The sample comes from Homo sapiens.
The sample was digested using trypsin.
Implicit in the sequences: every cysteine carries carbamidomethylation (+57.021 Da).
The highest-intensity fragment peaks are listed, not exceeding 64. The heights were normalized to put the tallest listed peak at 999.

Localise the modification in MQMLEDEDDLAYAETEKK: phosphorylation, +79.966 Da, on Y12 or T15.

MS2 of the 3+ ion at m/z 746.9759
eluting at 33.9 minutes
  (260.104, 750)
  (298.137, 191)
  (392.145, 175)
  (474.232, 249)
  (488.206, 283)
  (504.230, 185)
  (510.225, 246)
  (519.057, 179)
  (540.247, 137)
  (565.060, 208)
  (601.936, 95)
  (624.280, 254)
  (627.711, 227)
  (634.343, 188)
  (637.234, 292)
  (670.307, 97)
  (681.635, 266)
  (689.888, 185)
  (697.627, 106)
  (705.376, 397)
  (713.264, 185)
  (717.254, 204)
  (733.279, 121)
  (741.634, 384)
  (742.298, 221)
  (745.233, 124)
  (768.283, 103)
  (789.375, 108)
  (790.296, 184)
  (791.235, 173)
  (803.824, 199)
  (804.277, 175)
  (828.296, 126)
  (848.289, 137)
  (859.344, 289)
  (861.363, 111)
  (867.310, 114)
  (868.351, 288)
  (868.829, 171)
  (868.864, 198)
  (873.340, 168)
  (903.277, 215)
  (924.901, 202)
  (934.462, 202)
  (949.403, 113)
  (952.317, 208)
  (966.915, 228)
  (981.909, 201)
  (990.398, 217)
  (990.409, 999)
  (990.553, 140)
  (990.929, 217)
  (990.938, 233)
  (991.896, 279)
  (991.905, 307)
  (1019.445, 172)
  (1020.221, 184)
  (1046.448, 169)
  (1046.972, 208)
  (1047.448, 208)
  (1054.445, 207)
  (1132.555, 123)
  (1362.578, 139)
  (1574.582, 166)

Y12 is the modified position, so the peptide reads MQMLEDEDDLAY[+79.9663]AETEKK. Y12 accounts for y5 at 634.343 and y6 at 705.376, which T15 cannot do.

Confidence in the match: 0.99
Labelled peaks: b2 at 260.104, b4 at 504.230, y8++ at 510.225, y10++ at 624.280, y5 at 634.343, y6 at 705.376, y13++ at 803.824, y14++ at 868.351, y15++ at 924.901, y16-NH3++ at 981.909, y16++ at 990.409, y8 at 1019.445, y17++ at 1054.445, y11 at 1362.578